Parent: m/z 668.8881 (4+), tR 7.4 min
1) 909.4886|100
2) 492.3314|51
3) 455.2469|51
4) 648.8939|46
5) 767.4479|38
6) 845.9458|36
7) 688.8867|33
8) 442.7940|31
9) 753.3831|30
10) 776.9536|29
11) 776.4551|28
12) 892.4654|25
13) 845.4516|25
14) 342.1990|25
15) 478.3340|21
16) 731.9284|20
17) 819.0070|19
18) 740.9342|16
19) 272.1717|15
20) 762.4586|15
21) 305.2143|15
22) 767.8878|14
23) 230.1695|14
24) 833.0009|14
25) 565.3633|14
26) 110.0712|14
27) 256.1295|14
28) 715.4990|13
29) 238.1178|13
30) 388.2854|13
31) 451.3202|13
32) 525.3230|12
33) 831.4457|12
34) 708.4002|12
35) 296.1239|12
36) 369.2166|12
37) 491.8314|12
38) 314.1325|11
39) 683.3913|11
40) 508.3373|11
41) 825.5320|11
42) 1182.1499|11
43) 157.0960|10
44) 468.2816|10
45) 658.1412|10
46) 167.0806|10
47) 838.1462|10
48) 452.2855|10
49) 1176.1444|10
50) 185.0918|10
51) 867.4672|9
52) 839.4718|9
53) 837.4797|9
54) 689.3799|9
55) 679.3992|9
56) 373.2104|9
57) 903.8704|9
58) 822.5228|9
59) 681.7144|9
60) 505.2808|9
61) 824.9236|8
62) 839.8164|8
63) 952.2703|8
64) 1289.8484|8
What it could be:
1) [+304.2071]-FK[+304.2071]VPSEPSALVPESAPRPR - firm
Modifications: a TMTpro tag on the N-terminus and a TMTpro tag on K2
Formula: C109[13C]14H200N28[15N]4O33
Calculated monoisotopic mass: 2671.5307 Da
Backbone bonds with an ion: 11 of 18
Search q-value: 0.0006
Protein: NAC-alpha domain-containing protein 1 (NACAD, O15069)
Position in protein: 1484-1502
Species: Homo sapiens
Precursor neutral mass: 2671.523 Da
Order not fixed by the main ion series: P4-E6, P7-S8, P12-E13, S14-A15, P16-R17, P18-R19
Fragment assignments:
272.1717 → y2
525.3230 → y4
683.3913 → y6
342.1990 → y6++
909.4886 → y8
455.2469 → y8++
688.8867 → y13++
845.4516 → y16++
452.2855 → b1
442.7940 → b2++
492.3314 → b3++
648.8939 → b6++
740.9342 → b8++
776.4551 → b9++
833.0009 → b10++
892.4654 → y8-NH3
731.9284 → b8-H2O++
767.4479 → b9-H2O++
157.0960 → internal-PS-CO
167.0806 → internal-PS-H2O
185.0918 → internal-PS
238.1178 → internal-PSA-H2O
256.1295 → internal-PSA
296.1239 → internal-PSE-H2O
314.1325 → internal-PSE
468.2816 → internal-PSALV
305.2143 → tag ion
776.9536 → b9++ isotope
845.9458 → y16++ isotope

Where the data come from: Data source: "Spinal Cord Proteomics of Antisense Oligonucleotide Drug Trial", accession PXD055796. Material from Homo sapiens was analysed. Sample conditions: run type: fraction series; material: spinal cord tissue; extract: high-pH reversed-phase peptide fraction; fraction: 25. Digestion was done with trypsin. Fragment spectra were generated by HCD and measured on Orbitrap Astral.